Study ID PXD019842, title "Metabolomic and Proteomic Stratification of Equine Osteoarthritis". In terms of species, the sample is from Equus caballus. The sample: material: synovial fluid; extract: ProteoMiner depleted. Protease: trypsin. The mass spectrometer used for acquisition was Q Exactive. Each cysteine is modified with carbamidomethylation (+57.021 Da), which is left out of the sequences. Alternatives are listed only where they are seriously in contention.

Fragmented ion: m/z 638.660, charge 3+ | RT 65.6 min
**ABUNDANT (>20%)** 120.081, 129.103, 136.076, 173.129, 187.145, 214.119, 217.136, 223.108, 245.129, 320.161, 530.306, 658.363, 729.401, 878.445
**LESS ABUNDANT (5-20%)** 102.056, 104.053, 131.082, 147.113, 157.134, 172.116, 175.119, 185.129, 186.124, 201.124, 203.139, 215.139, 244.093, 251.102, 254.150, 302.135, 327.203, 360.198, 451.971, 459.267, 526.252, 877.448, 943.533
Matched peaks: y1 +R 175.119, y3 +NA 360.198, y4 +V 459.267, y5 +A 530.306, y6 +Q 658.363, y7 +A 729.401, y9 +TL 943.533, b2 +NE 244.093, imm(E) 102.056
Assignment: NEEDAAELVTLAQAVNAR (confidence 90%)
PTMs: none
Calculated monoisotopic mass: 1912.9490 Da
Intensity explained: 21%
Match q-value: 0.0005
From protein: Ubiquitin-like modifier-activating enzyme 1 (UBA1, A0A9L0SGW6)
Residues: 311-328
Organism: Equus caballus
Order not shown by the fragments: N1-E2, E3-V9, T10-L11, N16-A17